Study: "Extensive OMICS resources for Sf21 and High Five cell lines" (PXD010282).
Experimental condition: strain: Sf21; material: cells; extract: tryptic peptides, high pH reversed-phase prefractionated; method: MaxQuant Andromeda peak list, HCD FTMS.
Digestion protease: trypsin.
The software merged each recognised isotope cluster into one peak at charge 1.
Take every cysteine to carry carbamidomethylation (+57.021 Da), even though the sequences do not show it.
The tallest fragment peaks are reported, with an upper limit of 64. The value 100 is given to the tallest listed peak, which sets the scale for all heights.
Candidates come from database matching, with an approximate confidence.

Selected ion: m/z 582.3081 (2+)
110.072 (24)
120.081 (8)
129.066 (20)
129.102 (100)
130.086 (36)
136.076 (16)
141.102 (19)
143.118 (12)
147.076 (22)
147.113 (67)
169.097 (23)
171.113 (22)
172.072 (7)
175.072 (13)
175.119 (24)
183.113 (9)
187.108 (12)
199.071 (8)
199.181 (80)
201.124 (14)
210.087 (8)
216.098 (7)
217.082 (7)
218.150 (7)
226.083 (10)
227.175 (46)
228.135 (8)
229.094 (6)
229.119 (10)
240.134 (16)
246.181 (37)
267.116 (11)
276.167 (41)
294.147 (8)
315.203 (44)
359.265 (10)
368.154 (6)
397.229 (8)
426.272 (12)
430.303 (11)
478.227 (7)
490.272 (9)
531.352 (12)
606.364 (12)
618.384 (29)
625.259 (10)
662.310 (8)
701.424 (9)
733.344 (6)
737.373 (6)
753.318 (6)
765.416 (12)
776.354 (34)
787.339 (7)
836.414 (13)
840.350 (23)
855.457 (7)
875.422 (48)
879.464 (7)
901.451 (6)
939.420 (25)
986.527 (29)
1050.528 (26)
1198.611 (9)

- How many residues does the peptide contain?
  The peptide has 12 residues.

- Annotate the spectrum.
  129.102 y1-18, 130.086 y1-17, 143.118 a2, 147.113 y1, 171.113 b2, 172.072 int. GGG, 228.135 b3, 229.094 int. GGN, 246.181 y2, 359.265 y3, 430.303 y4, 531.352 y5, 618.384 y6, 701.424 y7-64, 765.416 y7, 787.339 b9-18, 879.464 y8, 986.527 y11-64, 1050.528 y11

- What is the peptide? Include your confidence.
  1. IGGGNM[+15.9949]STAIVK (0.99)

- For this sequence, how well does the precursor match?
  Theoretical m/z = 582.3081, thus error = 0.0 ppm.